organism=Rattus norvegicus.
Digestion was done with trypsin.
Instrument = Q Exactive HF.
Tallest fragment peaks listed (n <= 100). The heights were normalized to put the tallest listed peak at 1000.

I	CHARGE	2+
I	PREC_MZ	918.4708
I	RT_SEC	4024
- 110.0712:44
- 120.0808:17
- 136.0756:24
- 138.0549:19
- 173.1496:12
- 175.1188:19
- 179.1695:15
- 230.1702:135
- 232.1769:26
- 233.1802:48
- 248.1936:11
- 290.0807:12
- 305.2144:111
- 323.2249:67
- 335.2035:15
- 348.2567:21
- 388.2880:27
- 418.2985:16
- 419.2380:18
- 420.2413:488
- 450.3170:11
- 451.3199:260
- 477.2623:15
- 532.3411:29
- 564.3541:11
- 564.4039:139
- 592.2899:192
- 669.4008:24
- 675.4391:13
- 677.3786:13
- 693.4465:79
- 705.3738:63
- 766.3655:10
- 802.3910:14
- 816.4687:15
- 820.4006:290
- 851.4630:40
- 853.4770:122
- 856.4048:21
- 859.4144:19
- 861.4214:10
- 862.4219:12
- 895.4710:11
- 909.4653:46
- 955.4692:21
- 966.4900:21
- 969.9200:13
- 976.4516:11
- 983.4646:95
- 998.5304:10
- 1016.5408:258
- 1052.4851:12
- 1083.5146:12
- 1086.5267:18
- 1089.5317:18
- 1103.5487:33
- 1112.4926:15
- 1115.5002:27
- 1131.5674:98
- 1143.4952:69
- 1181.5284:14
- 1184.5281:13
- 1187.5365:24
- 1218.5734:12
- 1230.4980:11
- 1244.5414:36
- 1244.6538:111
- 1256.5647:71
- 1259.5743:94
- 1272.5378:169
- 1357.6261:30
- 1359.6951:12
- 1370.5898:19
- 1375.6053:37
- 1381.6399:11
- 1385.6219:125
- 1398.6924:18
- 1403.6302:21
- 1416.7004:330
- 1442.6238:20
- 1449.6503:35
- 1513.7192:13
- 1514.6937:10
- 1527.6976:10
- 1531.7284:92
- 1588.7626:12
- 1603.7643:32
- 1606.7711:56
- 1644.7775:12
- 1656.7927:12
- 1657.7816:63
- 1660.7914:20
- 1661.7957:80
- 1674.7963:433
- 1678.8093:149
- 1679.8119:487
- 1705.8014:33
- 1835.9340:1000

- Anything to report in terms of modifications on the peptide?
  Yes - a TMTpro tag on the N-terminus, deamidation on N1, carbamidomethylation on C7 and a TMTpro tag on K10.

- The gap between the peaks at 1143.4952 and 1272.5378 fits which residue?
  The residue matching the gap of 129.0426 is glutamate (E), residue mass 129.0426.

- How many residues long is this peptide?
  10 amino acid residues.

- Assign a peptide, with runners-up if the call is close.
  [+304.2071]-N[+0.9840]GDIDYC[+57.0215]ELK[+304.2071] - confident

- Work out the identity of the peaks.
  immonium Y at 136.0756, int(C[+57.0215]E) at 290.0807, cleaved tag at 305.2144, b1 at 420.2413, y1 at 451.3199, b2 at 477.2623, y2 at 564.4039, b3 at 592.2899, y3-H2O at 675.4391, a4 at 677.3786, y3 at 693.4465, b4 at 705.3738, b5-H2O at 802.3910, b5 at 820.4006, y4 at 853.4770, parent-H2O++ at 909.4653, a6 at 955.4692, b6 at 983.4646, y5-H2O at 998.5304, y5 at 1016.5408, a7 at 1115.5002, y6 at 1131.5674, b7 at 1143.4952, a8 at 1244.5414, y7 at 1244.6538, b8 at 1272.5378, a9 at 1357.6261, b9 at 1385.6219, y9-H2O at 1398.6924, y9 at 1416.7004, parent at 1835.9340

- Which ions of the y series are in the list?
  y1, y2, y3, y4, y5, y6, y7 and y9.